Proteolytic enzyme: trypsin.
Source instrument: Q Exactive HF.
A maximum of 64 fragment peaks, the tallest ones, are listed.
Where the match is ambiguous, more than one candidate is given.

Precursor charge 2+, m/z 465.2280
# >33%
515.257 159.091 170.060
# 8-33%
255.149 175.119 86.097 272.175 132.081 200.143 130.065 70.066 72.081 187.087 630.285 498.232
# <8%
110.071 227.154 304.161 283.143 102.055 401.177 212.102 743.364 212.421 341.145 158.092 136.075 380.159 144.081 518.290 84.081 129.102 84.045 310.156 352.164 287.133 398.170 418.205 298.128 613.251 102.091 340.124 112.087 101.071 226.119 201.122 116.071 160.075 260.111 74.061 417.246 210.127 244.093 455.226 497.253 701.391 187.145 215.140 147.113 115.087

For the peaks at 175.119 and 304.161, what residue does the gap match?
The distance between the peaks is 129.042, which fits the residue mass of glutamate (E), 129.043.

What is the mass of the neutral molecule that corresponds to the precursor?
Result 928.441 Da; calc: (m/z − 1.00728) × 2.

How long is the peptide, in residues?
A total of 7 residues.

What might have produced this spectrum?
#1 WLDPNER (prob. 99%)

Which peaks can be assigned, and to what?
70.066 [P immonium] | 84.045 [E-H2O immonium] | 86.097 [L/I immonium] | 102.055 [E immonium] | 112.087 [R-NH3 immonium] | 158.092 [y1-NH3] | 159.091 [W immonium] | 175.119 [y1] | 212.102 [internal-PN] | 244.093 [internal-NE] | 272.175 [a2] | 287.133 [y2-NH3] | 304.161 [y2] | 341.145 [internal-PNE] | 401.177 [y3-NH3] | 418.205 [y3] | 498.232 [y4-NH3] | 515.257 [y4] | 630.285 [y5] | 743.364 [y6]

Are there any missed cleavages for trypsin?
Zero missed sites.

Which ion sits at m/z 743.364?
The signal at m/z 743.364 is annotated y6: the last 6 residues (LDPNER), charge 1+.

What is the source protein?
Large ribosomal subunit assembly factor BipA (bipA, A0A1I7NT25, Hyphomicrobium facile), residues 590 to 596 (other genes whose proteins hold it: 1).

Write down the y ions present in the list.
y1, y2, y3, y4, y5 and y6.